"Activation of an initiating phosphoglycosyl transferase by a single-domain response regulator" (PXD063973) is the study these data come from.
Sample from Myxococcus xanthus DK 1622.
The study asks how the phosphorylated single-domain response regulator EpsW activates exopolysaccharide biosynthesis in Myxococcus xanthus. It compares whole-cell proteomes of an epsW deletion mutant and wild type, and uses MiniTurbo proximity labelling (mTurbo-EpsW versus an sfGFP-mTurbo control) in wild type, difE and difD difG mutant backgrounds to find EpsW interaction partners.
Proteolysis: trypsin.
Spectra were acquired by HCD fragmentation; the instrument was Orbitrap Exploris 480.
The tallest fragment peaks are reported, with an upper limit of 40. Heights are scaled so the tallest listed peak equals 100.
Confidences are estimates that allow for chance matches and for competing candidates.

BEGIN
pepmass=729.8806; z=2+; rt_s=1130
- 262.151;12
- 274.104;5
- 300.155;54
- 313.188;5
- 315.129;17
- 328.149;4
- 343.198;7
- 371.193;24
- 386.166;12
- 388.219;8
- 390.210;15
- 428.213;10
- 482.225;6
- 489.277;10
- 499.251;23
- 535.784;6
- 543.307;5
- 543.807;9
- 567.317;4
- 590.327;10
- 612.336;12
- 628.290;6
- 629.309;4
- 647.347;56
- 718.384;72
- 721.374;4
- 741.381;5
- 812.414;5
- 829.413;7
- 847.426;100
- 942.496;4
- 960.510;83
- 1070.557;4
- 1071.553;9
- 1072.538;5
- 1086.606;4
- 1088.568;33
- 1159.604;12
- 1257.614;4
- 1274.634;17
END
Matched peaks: 262.151 -> y2+, 300.155 -> b3+, 313.188 -> internal-AQL, 315.129 -> internal-DAQ, 343.198 -> a4+, 371.193 -> b4+, 390.210 -> y3+, 428.213 -> internal-LDAQ, 482.225 -> b5-NH3+, 489.277 -> y4+, 499.251 -> b5+, 535.784 -> y10-H2O++, 590.327 -> y5+, 612.336 -> b6+, 629.309 -> y12-NH3++, 647.347 -> y6+, 718.384 -> y7+, 721.374 -> precursor-NH3++, 741.381 -> b7+, 812.414 -> b8+, 829.413 -> y8-H2O+, 847.426 -> y8+, 942.496 -> y9-H2O+, 960.510 -> y9+, 1070.557 -> y10-H2O+, 1088.568 -> y10+, 1159.604 -> y11+, 1257.614 -> y12-NH3+, 1274.634 -> y12+
ID: ALDAQLEAGTVQSR
Confidence: near certain, 99%
Chemical formula: C60H103N19O23
Monoisotopic mass: 1457.7474 Da
Precursor mass error: -0.5 ppm
Explained intensity: 90%
Bond coverage: 11 of 13
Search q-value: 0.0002
Source protein: Fumarylacetoacetate hydrolase (MXAN_6349, Q1CYQ0)
Residues: 51-64
Organism: Myxococcus xanthus
Stretches of unproven order: A1-L2, S13-R14